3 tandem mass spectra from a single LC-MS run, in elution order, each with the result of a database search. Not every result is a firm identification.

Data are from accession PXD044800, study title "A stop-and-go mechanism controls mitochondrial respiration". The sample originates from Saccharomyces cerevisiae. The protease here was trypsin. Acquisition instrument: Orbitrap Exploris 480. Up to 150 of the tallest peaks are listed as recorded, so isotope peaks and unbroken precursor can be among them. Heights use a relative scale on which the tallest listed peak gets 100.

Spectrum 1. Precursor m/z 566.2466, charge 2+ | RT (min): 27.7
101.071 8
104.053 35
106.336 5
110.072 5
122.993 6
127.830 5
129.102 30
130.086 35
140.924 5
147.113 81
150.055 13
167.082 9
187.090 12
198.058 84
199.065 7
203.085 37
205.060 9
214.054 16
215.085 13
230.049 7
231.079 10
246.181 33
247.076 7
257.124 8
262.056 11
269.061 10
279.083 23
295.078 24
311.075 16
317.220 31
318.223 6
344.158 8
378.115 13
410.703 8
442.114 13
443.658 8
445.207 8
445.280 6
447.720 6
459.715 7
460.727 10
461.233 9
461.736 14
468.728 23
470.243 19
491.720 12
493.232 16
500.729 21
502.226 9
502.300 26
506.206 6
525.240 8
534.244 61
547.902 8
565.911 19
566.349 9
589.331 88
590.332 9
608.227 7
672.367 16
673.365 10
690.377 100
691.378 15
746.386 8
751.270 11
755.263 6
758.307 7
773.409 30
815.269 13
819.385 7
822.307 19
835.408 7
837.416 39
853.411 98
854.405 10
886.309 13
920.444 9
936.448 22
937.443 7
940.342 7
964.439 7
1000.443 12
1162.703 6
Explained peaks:
* 147.113 = y1+
* 246.181 = y2+
* 317.220 = y3+
* 445.280 = y4+
* 502.300 = y5+
* 589.331 = y6+
* 690.377 = y7+
* 853.411 = y8+
* 1000.443 = y9+
* 500.729 = y9++
* 279.083 = b2+
* 442.114 = b3+
* 815.269 = b7+
* 886.309 = b8+
* 129.102 = y1-H2O+
* 130.086 = y1-NH3+
* 672.367 = y7-H2O+
* 835.408 = y8-H2O+
* 936.448 = y9-CH4SO+
* 468.728 = y9-CH4SO++
* 491.720 = y9-H2O++
* 215.085 = b2-CH4SO+
* 378.115 = b3-CH4SO+
* 751.270 = b7-CH4SO+
* 822.307 = b8-CH4SO+
* 534.244 = parent-CH4SO++
* 257.124 = internal GQA
* 311.075 = internal M[+15.9949]M[+31.9898]
* 344.158 = internal SGQA
* 101.071 = imm(Q)
* 104.053 = imm(M)
* 318.223 = y3+ 13C
* 590.332 = y6+ 13C
* 673.365 = y7-H2O+ 13C
* 691.378 = y7+ 13C
Rank 1: MM[+15.9949]M[+31.9898]TSGQAVK (probable, 90%)
Error: +1.5 ppm
Intensity explained: 61%
Cleavages seen: 9 of 9

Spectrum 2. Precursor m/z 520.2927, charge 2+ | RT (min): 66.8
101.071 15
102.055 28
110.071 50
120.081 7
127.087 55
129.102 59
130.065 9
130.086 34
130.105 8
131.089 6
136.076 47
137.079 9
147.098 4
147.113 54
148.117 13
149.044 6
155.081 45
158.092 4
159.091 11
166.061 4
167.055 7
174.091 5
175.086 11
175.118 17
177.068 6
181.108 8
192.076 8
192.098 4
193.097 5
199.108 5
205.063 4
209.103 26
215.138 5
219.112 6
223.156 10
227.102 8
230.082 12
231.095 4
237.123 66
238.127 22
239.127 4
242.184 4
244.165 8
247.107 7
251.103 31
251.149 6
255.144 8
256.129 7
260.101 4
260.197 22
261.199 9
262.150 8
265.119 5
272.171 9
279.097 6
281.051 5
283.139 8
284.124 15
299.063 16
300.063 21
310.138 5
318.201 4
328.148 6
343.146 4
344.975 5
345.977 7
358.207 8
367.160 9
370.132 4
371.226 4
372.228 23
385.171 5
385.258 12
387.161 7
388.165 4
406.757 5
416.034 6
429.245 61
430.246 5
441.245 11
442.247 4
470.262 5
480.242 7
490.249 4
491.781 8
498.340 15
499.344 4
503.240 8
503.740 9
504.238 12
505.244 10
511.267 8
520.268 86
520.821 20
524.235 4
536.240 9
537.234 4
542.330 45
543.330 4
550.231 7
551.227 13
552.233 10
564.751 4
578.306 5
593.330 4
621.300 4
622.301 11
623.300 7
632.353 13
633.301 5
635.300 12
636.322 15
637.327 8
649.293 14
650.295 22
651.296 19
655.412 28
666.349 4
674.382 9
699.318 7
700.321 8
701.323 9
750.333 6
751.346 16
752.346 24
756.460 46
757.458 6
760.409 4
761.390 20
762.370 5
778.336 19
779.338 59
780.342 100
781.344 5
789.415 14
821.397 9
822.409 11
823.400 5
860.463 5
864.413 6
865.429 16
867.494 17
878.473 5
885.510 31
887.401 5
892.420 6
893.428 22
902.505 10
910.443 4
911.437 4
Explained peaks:
* 147.113 = y1+
* 372.228 = y4+
* 429.245 = y5+
* 542.330 = y6+
* 655.412 = y7+
* 756.460 = y8+
* 885.510 = y9+
* 491.781 = y10++
* 155.081 = b2+
* 284.124 = b3+
* 385.171 = b4+
* 129.102 = y1-H2O+
* 130.086 = y1-NH3+
* 867.494 = y9-H2O+
* 367.160 = b4-H2O+
* 480.242 = b5-H2O+
* 593.330 = b6-H2O+
* 127.087 = a2+
* 256.129 = a3+
* 283.139 = internal GPGA
* 310.138 = internal PET-H2O
* 328.148 = internal PET
* 102.055 = imm(E)
* 130.105 = y1-H2O+ 13C
* 131.089 = y1-NH3+ 13C
* 148.117 = y1+ 13C
* 430.246 = y5+ 13C
* 543.330 = y6+ 13C
* 757.458 = y8+ 13C
Rank 1: GPETLIGPGAK (secure, 99%)
Error: -0.1 ppm
Intensity explained: 31%
Cleavages seen: 8 of 10

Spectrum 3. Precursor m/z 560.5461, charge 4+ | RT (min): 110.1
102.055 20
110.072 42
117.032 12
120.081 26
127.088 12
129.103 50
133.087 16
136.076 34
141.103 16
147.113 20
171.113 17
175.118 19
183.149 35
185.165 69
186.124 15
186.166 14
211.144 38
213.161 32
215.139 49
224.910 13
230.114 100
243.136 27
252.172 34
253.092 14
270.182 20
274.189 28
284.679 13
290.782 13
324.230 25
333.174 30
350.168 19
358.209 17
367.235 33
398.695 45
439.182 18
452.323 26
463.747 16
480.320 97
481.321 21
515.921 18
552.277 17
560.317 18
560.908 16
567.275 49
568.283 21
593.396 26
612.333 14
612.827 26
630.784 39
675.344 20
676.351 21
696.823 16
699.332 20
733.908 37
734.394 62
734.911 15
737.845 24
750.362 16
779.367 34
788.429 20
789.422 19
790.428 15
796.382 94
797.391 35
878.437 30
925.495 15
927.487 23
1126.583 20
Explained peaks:
* 230.114 = y2+
* 358.209 = y3+
* 699.332 = y6+
* 350.168 = y6++
* 796.382 = y7+
* 398.695 = y7++
* 270.182 = b2+
* 367.235 = b3+
* 480.320 = b4+
* 593.396 = b5+
* 779.367 = y7-NH3+
* 630.784 = y11-H2O++
* 737.845 = y13-H2O++
* 252.172 = b2-H2O+
* 175.118 = b3-H2O++
* 129.103 = a1+
* 452.323 = a4+
* 171.113 = internal LG
* 183.149 = internal IP-CO
* 211.144 = internal IP
* 215.139 = internal TL
* 243.136 = internal LE
* 253.092 = internal DH
* 324.230 = internal IPL
* 439.182 = internal PPED
* 567.275 = internal PPEDK
* 102.055 = imm(E)
* 110.072 = imm(H)
* 481.321 = b4+ 13C
* 568.283 = internal PPEDK 13C
* 797.391 = y7+ 13C
Rank 1: [+27.9949]-KIPLLGPTLEDHTPPEDKPN (outside chance, 25%); or K[+27.9949]IPLLGPTLEDHTPPEDKPN (outside chance, 5%); or none of these (favoured, 70%)